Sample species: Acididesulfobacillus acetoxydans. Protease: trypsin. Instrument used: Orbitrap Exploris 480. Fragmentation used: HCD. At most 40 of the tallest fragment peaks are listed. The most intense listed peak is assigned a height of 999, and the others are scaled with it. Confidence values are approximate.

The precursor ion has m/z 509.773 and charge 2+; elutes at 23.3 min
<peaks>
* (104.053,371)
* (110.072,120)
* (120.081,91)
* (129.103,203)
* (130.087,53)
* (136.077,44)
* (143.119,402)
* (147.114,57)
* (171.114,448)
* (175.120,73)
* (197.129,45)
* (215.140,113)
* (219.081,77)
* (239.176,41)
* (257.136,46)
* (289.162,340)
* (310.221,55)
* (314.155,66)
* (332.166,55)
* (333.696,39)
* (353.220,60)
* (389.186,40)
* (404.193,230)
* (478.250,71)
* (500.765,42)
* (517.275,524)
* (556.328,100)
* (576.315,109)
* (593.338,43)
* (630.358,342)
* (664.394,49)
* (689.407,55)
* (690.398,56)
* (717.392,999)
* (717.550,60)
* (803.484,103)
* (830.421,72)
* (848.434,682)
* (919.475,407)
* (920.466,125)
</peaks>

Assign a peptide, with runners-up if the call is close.
VAMSLLDGGR, confident, 99%

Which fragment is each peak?
104.05 [M immonium], 143.12 [a2], 171.11 [b2], 175.12 [y1], 219.08 [int MS], 289.16 [y3], 314.16 [int MSL-H2O], 332.17 [int MSL], 389.19 [b4], 404.19 [y4], 500.77 [parent-H2O++], 517.28 [y5], 630.36 [y6], 717.39 [y7], 830.42 [y8-H2O], 848.43 [y8], 919.48 [y9]

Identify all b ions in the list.
b2 and b4.

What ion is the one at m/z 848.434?
At m/z 848.434: y8, corresponding to the last 8 residues (MSLLDGGR), charge 1+.

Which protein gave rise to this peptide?
Acyl-CoA dehydrogenase (DEACI_1116, A0A8S0VW80), residues 255 to 264.